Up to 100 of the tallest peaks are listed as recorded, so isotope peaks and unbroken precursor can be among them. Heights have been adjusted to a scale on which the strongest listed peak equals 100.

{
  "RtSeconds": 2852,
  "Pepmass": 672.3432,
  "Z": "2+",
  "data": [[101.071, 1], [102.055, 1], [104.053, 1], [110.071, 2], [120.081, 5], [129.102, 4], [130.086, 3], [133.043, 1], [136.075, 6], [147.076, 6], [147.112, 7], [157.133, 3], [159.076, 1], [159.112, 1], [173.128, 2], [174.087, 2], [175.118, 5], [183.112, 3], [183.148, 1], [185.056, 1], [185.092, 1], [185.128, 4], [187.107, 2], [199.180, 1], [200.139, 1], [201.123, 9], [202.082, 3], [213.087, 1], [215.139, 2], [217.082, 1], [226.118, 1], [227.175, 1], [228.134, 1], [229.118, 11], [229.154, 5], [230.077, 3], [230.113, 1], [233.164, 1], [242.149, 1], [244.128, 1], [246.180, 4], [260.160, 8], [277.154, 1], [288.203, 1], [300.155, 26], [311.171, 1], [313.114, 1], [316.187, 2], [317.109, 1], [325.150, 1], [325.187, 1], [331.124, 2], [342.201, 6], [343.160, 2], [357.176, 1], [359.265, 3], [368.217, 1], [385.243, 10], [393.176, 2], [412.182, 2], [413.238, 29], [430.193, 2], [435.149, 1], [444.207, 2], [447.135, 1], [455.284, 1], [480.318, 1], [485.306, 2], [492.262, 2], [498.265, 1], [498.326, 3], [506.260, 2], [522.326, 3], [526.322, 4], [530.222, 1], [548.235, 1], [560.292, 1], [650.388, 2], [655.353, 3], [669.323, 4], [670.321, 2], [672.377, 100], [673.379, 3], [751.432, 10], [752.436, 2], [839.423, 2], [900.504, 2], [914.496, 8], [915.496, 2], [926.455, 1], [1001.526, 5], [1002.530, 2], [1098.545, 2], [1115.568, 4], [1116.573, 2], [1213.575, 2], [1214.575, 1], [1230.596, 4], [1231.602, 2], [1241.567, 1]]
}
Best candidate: LDNSYTQYLVK (99%)
Modifications: none; Formula: C61H94N14O20; Calculated mass: 1342.6769 Da; Precursor error: -3.7 ppm; Cleavage: one end was not made by the enzyme
Fragment assignments:
101.07 immonium Q
129.10 y1-H2O
130.09 y1-NH3
136.08 immonium Y
147.11 y1
201.12 a2
229.12 b2
229.15 y2-NH3
246.18 y2
317.11 int DNS
325.15 b3-H2O
343.16 b3
359.27 y3
393.18 int YTQ
412.18 b4-H2O
430.19 b4
492.26 y8-H2O++
506.26 int TQYL
522.33 y4
650.39 y5
751.43 y6
752.44 y6 M+1
914.50 y7
915.50 y7 M+1
1001.53 y8
1002.53 y8 M+1
1098.55 y9-NH3
1115.57 y9
1116.57 y9 M+1
1213.58 y10-NH3
1214.58 y10-NH3 M+1
1230.60 y10
1231.60 y10 M+1

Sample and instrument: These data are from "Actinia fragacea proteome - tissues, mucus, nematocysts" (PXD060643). This one is from Actinia fragacea. The sample: extract: SDT buffer protein extract, trypsin digest. The peptides come from proteins digested with trypsin. The data come from Q Exactive HF.